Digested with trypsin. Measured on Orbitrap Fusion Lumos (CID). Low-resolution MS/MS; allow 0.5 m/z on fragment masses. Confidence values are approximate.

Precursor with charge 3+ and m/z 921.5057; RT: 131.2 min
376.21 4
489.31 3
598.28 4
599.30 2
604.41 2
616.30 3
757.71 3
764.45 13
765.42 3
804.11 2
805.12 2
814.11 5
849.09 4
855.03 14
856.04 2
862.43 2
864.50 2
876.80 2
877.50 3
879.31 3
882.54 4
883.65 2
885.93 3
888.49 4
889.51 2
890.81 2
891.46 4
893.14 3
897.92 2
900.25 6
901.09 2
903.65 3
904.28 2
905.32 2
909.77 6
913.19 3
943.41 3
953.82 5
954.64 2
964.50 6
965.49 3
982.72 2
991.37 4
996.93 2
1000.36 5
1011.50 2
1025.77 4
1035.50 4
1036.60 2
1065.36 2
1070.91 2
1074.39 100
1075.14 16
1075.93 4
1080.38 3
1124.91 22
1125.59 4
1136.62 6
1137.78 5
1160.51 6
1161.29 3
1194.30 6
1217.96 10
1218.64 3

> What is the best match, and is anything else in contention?
#1 VTQDATPGSALDK[TMT6plex]ITASLC[Carbamidomethyl]DLK[TMT6plex]	99%

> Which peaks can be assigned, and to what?
376.21 is y1, 489.31 is y2, 598.28 is b6-18, 604.41 is y3, 616.30 is b6, 764.45 is y4, 765.42 is y4 iso1, 855.03 is y20^3+, 864.50 is b15^2+, 877.50 is y5, 964.50 is y6, 965.49 is y6 iso1, 1035.50 is y7, 1036.60 is y7 iso1, 1074.39 is y16^2+, 1124.91 is y17^2+, 1136.62 is y8, 1217.96 is y19^2+

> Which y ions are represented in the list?
y1, y2, y3, y4, y5, y6, y7, y8, y16, y17, y19 and y20.

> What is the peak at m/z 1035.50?
The peak at m/z 1035.50 is assigned to y7, which represents the last 7 residues (ASLCDLK), charge 1+.

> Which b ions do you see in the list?
b6 and b15.

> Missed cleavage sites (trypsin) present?
1 in total, after K13.